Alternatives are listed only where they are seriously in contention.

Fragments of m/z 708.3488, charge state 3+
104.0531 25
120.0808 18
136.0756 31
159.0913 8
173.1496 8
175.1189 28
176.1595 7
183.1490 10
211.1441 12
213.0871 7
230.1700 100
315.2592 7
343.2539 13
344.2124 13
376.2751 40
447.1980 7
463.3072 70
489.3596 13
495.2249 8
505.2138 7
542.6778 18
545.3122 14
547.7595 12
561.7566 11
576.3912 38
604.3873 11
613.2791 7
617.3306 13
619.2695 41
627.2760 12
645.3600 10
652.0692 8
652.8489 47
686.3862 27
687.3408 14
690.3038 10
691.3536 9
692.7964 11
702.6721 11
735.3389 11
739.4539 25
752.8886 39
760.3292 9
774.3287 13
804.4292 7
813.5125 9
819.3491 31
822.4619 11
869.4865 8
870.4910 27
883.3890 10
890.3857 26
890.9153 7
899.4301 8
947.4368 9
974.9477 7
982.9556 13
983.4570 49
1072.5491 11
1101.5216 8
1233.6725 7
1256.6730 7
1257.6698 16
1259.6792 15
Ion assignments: none
What it could be: unassigned
Neutral mass: 2122.025 Da

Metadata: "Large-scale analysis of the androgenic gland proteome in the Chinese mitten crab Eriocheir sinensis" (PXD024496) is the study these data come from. This sample is of Eriocheir sinensis origin. Sample conditions: material: androgenic gland. The digesting enzyme was trypsin. These are HCD spectra acquired on Q Exactive HF.